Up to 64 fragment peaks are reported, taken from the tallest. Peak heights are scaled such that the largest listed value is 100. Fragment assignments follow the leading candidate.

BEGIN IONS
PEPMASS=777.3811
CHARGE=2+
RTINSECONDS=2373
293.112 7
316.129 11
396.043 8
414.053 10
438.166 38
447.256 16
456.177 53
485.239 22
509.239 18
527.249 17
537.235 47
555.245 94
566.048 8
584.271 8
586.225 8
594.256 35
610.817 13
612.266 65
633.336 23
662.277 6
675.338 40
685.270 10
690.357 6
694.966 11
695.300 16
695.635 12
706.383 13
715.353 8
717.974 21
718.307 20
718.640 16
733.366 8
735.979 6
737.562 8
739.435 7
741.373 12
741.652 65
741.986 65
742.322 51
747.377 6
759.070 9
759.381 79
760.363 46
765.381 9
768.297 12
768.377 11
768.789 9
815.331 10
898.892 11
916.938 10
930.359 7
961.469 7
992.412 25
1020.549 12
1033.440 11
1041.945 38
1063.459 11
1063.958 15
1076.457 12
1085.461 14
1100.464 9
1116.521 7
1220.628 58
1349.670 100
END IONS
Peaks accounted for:
y7: 815.331
y8 +D: 930.359
y10 +AV: 1100.464
b7: 739.435
b10 +GSH: 1020.549
b12 +EA: 1220.628
b12++: 610.817
b13 +E: 1349.670
b13++: 675.338
y2-H2O: 316.129
p-H2O++: 768.377
Ranked matches:
1. NILIAVDGSHEAEW 0.50
2. anything else 0.50
Observed mass: 1552.748 Da

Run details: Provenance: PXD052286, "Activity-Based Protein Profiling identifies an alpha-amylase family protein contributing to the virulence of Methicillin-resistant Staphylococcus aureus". The sample is from Staphylococcus aureus. Live cells labelled with biotinylated probes (2 µM) or DMSO, lysed in RIPA, streptavidin enrichment, on-bead trypsin digestion, C18 cleanup; nanoLC C18 60 min gradient, Orbitrap Exploris 480 DDA Top20; Proteome Discoverer 2.5. The sample: strain: USA300 JE2; material: cells; medium: tryptic soy agar with 100 mM MgCl2; time: 24 h growth; extract: streptavidin enrichment of probe-labelled proteins. Digested with trypsin. MS2 fragmentation method: CID.